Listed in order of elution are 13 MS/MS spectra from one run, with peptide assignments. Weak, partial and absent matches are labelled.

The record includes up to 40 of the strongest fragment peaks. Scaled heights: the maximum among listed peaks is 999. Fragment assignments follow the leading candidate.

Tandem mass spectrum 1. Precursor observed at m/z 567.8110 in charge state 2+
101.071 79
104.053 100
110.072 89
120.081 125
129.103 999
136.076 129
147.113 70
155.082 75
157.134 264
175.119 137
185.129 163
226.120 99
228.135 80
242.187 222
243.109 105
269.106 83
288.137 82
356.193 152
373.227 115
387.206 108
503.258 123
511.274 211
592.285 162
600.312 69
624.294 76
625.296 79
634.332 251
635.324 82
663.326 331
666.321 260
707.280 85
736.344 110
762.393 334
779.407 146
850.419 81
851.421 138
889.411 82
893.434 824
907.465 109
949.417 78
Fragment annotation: 175.119 [y1]; 592.285 [y5]; 663.326 [y6]; 762.393 [y7]; 893.434 [y8]; 511.274 [y9++]; 242.187 [b2]; 373.227 [b3]; 288.137 [y5-NH3++]; 104.053 [M immonium]
Peptide call: IKMVATGVC(+57.02)R (prob. 99%)
Probably mixed in: INQLYEQAR (2+, m/z 567.80): 228.135 [b2]; 356.193 [b3]; 503.258 [y4]; 666.321 [y5]; 779.407 [y6]; 907.465 [y7]

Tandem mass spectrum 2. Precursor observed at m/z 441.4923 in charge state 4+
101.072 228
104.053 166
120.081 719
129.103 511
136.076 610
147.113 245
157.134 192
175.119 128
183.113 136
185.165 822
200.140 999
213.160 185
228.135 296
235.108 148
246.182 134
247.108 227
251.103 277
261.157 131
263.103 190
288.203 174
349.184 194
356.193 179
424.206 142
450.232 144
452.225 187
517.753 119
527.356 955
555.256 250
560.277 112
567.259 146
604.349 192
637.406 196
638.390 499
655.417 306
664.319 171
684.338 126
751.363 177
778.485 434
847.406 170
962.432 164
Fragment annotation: 175.119 [y1]; 349.184 [y3]; 450.232 [y4]; 560.277 [y6-H2O]; 157.134 [a2]; 120.081 [F immonium]
Peptide call: ALDKLKPNASFGATSSR (prob. 60%)

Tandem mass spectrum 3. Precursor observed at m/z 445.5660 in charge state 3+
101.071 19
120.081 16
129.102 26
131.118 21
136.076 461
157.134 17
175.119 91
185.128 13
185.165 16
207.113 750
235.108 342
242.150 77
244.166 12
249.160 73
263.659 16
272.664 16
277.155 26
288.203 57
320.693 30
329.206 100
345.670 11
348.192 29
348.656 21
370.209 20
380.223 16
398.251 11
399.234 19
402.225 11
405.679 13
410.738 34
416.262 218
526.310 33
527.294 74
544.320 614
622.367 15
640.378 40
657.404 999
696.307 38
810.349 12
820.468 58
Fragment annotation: 175.119 [y1]; 696.307 [y6]; 348.656 [y6++]; 810.349 [y7]; 405.679 [y7++]; 242.150 [b3]; 101.071 [a2]
Peptide call: GALVAINPGDHDR (prob. 90%)
Probably mixed in: AYLQQLR (2+, m/z 446.26): 235.108 [b2]; 288.203 [y2]; 348.192 [b3]; 416.262 [y3]; 544.320 [y4]; 657.404 [y5]; 820.468 [y6]

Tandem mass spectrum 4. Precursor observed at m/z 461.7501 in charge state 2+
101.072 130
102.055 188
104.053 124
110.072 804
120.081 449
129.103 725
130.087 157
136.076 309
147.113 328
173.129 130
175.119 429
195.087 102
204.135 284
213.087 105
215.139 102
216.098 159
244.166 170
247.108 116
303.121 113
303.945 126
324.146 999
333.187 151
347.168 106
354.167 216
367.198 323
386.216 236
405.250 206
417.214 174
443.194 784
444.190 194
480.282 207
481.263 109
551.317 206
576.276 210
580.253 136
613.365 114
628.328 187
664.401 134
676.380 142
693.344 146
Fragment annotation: 147.113 [y1]; 204.135 [y2]; 367.198 [y3]; 480.282 [y4]; 551.317 [y5]; 664.401 [y6]; 129.103 [y1-H2O]; 130.087 [y1-NH3]; 354.167 [b3-H2O]; 102.055 [a1]; 136.076 [Y immonium]
Peptide call: EELALYGK (prob. 99%)

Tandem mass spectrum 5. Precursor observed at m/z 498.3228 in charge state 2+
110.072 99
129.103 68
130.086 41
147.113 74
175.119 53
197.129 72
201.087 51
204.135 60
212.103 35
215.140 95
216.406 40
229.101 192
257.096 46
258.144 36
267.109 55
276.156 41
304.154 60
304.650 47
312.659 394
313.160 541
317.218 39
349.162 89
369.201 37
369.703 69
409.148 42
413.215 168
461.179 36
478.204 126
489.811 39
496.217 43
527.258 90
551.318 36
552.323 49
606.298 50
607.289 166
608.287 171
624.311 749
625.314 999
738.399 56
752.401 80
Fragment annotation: 175.119 [y1]; 489.811 [prec-NH3++]
Peptide call: RIEPVLIR (prob. 60%)

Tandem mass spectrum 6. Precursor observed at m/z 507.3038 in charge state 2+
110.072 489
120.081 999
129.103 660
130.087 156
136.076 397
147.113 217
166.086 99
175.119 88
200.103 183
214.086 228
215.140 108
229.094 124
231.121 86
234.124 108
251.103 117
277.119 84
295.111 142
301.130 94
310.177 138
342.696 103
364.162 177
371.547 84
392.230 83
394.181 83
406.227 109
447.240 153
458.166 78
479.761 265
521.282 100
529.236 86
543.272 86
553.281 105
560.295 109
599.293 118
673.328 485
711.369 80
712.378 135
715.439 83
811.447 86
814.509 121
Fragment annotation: 147.113 [y1]; 715.439 [y6]; 814.509 [y7]; 200.103 [b2]; 129.103 [y1-H2O]; 130.087 [y1-NH3]
Peptide call: AQVVDLLQK (prob. 90%)
Probably mixed in: GKHFELVFM(+15.99)VM(+15.99)PEHYK (4+, m/z 506.75): 310.177 [y2]; 599.293 [b5]; 673.328 [y5]; 712.378 [b6]; 811.447 [b7]

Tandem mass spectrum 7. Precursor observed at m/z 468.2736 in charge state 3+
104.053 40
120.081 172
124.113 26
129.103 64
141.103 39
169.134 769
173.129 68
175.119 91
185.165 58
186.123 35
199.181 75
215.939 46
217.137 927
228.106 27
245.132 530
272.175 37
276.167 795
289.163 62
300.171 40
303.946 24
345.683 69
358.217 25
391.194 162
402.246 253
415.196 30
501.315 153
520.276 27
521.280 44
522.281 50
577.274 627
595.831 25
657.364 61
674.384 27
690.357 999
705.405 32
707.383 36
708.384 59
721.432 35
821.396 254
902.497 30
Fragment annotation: 175.119 [y1]; 289.163 [y2]; 402.246 [y3]; 501.315 [y4]; 705.405 [y6]; 595.831 [y10++]; 902.497 [b8]; 185.165 [a2]; 120.081 [F immonium]
Peptide call: VLKEIDGFVLNR (prob. 90%)
Probably mixed in: LMIWDTR (2+, m/z 467.75): 245.132 [b2]; 276.167 [y2]; 358.217 [b3]; 391.194 [y3]; 577.274 [y4]; 690.357 [y5]; 821.396 [y6]

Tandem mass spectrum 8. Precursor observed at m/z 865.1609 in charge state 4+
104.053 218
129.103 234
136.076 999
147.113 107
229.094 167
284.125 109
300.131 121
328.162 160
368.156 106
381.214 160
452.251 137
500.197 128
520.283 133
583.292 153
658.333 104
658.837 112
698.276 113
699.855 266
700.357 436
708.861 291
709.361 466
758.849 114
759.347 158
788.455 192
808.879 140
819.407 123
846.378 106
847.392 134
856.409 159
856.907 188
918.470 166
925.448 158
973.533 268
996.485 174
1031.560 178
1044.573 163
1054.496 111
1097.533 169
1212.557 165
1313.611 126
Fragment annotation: 147.113 [y1]; 381.214 [y3]; 452.251 [y4]; 583.292 [y5]; 925.448 [y8]; 996.485 [y9]; 1097.533 [y10]; 1212.557 [y11]; 1313.611 [y12]; 129.103 [y1-H2O]; 104.053 [M immonium]
Peptide call: LGVVTFQAFIDFM(+15.99)SRETADTDTADQVMASFK (prob. 90%)
Probably mixed in: AHEPTYFTVDC(+57.02)TEAGQGDVSIGIK (3+, m/z 865.74): 788.455 [y8]; 846.378 [b7]; 973.533 [y10]; 1044.573 [y11]

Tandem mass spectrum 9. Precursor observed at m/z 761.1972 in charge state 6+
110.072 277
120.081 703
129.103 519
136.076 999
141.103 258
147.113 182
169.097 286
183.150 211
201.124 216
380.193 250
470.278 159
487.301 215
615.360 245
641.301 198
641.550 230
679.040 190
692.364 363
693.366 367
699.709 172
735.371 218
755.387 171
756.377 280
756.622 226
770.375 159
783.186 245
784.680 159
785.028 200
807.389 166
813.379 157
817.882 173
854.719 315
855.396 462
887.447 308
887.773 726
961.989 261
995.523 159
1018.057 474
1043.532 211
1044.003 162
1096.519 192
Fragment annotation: 147.113 [y1]; 813.379 [y15++]; 784.680 [y21+++]; 854.719 [y23+++]; 129.103 [y1-H2O]; 201.124 [y2-NH3]; 110.072 [H immonium]; 120.081 [F immonium]; 136.076 [Y immonium]
Peptide call: KVVSC(+57.02)LSTC(+57.02)IFPDKTTYPIDETMIHNGPPHSSNFGYSYAK (prob. 60%)

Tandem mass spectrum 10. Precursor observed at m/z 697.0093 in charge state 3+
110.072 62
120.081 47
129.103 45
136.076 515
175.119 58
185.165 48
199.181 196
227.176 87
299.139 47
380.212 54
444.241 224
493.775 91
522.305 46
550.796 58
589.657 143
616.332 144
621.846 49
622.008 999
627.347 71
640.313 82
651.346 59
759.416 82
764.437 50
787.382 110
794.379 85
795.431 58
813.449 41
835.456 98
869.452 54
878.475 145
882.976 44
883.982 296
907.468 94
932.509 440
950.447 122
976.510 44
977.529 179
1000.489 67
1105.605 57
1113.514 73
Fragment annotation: 640.313 [y5]; 787.382 [y6]; 950.447 [y7]; 1113.514 [y8]; 627.347 [b6]; 813.449 [b8]; 976.510 [b9]; 129.103 [y1-H2O]; 795.431 [b8-H2O]; 120.081 [F immonium]; 136.076 [Y immonium]
Peptide call: NAKDVVVSYYYFYQMAK (prob. 90%)

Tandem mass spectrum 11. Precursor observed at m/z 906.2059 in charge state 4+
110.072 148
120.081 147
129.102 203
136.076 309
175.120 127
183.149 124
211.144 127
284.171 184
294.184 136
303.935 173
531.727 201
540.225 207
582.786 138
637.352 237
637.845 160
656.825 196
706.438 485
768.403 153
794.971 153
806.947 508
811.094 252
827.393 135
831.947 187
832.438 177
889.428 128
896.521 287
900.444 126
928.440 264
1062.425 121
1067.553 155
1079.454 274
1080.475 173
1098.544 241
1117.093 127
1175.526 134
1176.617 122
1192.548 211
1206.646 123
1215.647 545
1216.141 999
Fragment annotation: 284.171 [y2]; 827.393 [y7]; 928.440 [y8]; 1098.544 [y10]; 831.947 [y16++]; 1215.647 [y23++]; 1079.454 [b9]; 540.225 [b9++]; 1192.548 [b10]; 129.102 [y1-H2O]; 1206.646 [y23-H2O++]; 1062.425 [b9-NH3]; 531.727 [b9-NH3++]; 1175.526 [b10-NH3]; 110.072 [H immonium]; 120.081 [F immonium]; 136.076 [Y immonium]; 1216.141 [y23++ isotope]
Peptide call: QDSKLDYDNIPTVVFSHPPIGTVGLTEDEAVHK (prob. 60%)

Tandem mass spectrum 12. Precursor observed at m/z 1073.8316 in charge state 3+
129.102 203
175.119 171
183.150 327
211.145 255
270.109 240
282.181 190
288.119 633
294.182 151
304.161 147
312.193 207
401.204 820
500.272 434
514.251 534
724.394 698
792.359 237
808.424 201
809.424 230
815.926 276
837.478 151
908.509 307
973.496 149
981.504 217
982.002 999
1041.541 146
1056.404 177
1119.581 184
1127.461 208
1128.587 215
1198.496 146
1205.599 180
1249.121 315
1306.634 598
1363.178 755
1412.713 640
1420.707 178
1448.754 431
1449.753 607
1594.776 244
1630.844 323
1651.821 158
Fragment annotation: 175.119 [y1]; 304.161 [y2]; 1127.461 [y8]; 1198.496 [y9]
Peptide call: MNKVIEINPYLLGTMSGC(+57.02)AADC(+57.02)QYWER (prob. 60%)

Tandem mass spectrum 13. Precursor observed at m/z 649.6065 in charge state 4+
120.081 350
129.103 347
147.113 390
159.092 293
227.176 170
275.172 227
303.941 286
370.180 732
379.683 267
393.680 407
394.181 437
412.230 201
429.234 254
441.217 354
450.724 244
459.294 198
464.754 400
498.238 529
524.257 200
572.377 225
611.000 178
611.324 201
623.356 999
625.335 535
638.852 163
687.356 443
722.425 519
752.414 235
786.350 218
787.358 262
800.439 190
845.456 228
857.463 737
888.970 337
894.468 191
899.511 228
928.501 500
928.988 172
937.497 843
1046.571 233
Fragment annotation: 147.113 [y1]; 459.294 [y4]; 572.377 [y5]; 638.852 [y11++]; 752.414 [y13++]; 845.456 [y14++]; 888.970 [y15++]; 937.497 [y16++]; 625.335 [y16+++]; 623.356 [b5]; 722.425 [b6]; 129.103 [y1-H2O]; 928.988 [y16-NH3++]; 227.176 [internal LL]; 429.234 [internal DSLL]; 120.081 [F immonium]; 159.092 [W immonium]
Peptide call: KLFSFVPSWNLTC(+57.02)KDSLLQALK (prob. 90%)

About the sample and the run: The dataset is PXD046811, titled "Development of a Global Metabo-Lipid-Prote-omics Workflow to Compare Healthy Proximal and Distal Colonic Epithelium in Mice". The sample derives from Mus musculus. Recorded for this sample: genotype: wild type; health: healthy. The protease used was trypsin. Acquired on Q Exactive HF-X with HCD.